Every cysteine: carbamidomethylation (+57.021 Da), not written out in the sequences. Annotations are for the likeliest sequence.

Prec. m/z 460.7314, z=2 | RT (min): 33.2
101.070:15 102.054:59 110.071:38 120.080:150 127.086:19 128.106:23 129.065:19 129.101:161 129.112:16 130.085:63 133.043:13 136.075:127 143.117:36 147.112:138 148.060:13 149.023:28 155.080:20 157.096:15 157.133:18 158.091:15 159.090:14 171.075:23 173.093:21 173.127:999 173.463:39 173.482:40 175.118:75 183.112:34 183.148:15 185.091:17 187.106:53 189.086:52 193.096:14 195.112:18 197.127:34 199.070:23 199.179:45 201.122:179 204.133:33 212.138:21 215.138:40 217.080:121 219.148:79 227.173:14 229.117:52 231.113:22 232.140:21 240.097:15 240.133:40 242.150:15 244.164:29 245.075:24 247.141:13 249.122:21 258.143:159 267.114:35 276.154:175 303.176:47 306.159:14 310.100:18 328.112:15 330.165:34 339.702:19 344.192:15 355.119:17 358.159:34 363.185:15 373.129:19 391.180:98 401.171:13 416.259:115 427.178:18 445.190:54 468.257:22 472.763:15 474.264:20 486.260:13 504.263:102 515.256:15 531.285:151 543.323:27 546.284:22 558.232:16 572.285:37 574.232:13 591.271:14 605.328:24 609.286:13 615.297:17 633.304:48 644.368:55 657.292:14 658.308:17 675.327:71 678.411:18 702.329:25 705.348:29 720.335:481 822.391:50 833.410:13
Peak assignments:
  147.112 y1 +K
  276.154 y2 +E
  391.180 y3 +D
  504.263 y4 +L
  633.304 y5 +E
  720.335 y6 +S
  201.122 b2 +SL
  129.101 y1-H2O
  130.085 y1-NH3
  258.143 y2-H2O
  615.297 y5-H2O
  702.329 y6-H2O
  183.112 b2-H2O
  173.127 a2
  189.086 SE-CO internal
  199.070 SE-H2O internal
  217.080 SE internal
  229.117 LD internal
  245.075 DE internal
  330.165 LSE internal
  358.159 ELD internal
  445.190 SELD internal
  102.054 Imm-E
Best hit: SLSELDEK
Probability: 0.99
Calculated mass: 919.4498 Da
Share of listed intensity explained: 57%
Backbone bonds with an ion: 6 of 7
Stretches of unproven order: S1-L2

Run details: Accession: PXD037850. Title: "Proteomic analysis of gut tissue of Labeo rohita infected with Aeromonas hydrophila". Organism: Labeo rohita. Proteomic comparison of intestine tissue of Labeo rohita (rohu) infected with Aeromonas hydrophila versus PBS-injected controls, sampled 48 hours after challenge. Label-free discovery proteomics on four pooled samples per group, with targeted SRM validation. Sample details: material: intestine tissue; treatment: vehicle (PBS injection); time: 48 hours post infection. Protein cleavage by trypsin. Instrument and fragmentation method: Orbitrap Fusion, HCD.